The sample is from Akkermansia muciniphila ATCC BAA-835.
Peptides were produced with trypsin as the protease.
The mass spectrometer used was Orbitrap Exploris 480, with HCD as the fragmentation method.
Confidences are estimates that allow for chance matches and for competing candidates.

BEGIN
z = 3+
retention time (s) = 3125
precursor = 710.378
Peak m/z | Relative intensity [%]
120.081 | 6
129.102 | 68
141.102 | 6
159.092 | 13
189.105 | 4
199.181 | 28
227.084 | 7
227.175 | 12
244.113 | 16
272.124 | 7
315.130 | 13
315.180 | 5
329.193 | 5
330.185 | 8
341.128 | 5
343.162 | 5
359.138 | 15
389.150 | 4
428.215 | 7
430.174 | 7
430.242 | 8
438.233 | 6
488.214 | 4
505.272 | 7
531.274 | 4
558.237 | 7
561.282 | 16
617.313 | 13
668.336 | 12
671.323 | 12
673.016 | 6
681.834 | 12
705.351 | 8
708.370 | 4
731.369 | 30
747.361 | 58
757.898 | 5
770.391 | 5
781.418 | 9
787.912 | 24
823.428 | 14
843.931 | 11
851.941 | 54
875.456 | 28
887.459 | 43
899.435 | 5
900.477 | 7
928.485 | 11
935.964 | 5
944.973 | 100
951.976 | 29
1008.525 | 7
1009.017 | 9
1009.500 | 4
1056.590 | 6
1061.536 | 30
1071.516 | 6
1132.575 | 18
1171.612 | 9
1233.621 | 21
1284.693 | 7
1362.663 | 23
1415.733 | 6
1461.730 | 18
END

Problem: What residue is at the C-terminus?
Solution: Arginine, written R.

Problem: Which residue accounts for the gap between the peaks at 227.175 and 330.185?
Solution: Subtraction gives 103.010, which matches the residue mass of cysteine (C) (103.009).

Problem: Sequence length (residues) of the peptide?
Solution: Residue count: 19.

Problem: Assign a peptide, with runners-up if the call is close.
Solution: ILCIGDVMLDKFLYGSVSR (confidence 0.99)

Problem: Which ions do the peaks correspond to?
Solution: y17++ (951.976), a2 (199.181), b2 (227.175), y6 (668.336), y15++ (843.931), y8 (928.485), y7 (781.418), y10 (1171.612), b3 (330.185), y4-H2O (430.242), y5 (505.272), y18++ (1008.525), y11 (1284.693), y16++ (900.477), y9 (1056.590), imm. F (120.081), y12 (1415.733), y13++ (757.898), y12++ (708.370)

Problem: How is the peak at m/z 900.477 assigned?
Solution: m/z 900.477 is identified as y16++, representing the last 16 residues (IGDVMLDKFLYGSVSR), charge 2+.